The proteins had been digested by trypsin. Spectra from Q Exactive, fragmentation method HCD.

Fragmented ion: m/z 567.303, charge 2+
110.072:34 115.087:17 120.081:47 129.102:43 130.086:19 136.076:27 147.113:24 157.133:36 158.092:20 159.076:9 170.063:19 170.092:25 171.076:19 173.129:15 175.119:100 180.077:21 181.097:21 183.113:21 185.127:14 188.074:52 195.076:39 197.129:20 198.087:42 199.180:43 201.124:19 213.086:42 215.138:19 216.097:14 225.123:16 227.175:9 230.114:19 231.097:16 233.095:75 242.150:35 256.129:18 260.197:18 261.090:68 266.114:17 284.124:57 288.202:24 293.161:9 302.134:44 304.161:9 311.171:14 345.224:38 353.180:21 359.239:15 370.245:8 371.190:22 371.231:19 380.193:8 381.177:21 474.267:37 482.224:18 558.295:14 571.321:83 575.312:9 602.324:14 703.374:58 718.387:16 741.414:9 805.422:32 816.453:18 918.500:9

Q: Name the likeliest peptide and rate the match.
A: QSISFPEGLR, secure, 99%

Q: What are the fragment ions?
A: {"imm(F)": 120.081, "y1-NH3": 158.092, "y1": 175.119, "b2-H2O": 198.087, "b2": 216.097, "int PEG-H2O": 266.114, "int PEG": 284.124, "y2": 288.202, "b3-H2O": 311.171, "y3": 345.224, "y4": 474.267, "parent-H2O 2+": 558.295, "y5": 571.321, "y6": 718.387, "y7": 805.422, "y8": 918.500}

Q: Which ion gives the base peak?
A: m/z 175.119 represents y1, namely the last residue (R), charge 1+.

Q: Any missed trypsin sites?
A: Missed sites: 0.

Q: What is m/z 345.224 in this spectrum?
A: What appears at m/z 345.224 is y3, namely the last 3 residues (GLR), charge 1+.

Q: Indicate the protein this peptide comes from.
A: FERM, ARHGEF and pleckstrin domain-containing protein 2 (FARP2, O94887), residues 386 to 395.